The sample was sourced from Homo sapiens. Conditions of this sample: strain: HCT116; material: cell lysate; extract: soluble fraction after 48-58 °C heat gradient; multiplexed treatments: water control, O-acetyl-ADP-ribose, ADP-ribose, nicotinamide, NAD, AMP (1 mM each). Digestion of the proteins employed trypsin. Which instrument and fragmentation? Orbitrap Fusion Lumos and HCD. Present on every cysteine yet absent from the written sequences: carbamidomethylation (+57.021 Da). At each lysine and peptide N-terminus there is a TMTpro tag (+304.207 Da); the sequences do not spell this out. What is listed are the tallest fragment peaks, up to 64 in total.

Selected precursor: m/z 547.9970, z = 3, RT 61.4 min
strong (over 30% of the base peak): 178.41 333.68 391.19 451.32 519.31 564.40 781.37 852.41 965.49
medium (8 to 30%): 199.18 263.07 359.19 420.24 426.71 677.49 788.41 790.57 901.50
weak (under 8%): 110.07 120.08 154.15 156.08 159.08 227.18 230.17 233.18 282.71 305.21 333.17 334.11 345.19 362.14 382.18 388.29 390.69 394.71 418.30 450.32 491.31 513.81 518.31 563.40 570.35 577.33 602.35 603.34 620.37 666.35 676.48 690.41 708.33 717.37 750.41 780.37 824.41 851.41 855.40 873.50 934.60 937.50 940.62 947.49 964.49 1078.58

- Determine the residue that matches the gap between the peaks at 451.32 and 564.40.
  The difference is 113.08, which corresponds to leucine or isoleucine (L/I), residue mass 113.08.

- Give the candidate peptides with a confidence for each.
  DVM[+15.9949]DALILK [0.99]

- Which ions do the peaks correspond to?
  199.18: internal LI-CO | 227.18: internal LI | 263.07: internal M[+15.9949]D | 282.71: y2++ | 305.21: intact tag | 334.11: internal M[+15.9949]DA | 362.14: internal VM[+15.9949]D | 420.24: b1 | 451.32: y1 | 491.31: a2 | 519.31: b2 | 564.40: y2 | 602.35: b3-CH4SO | 666.35: b3 | 677.49: y3 | 717.37: b4-CH4SO | 781.37: b4 | 788.41: b5-CH4SO | 790.57: y4 | 824.41: a5 | 852.41: b5 | 901.50: b6-CH4SO | 937.50: a6 | 947.49: b6-H2O | 965.49: b6 | 1078.58: b7

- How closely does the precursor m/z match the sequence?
  Since the calculated m/z is 547.9962, the error works out to +1.4 ppm.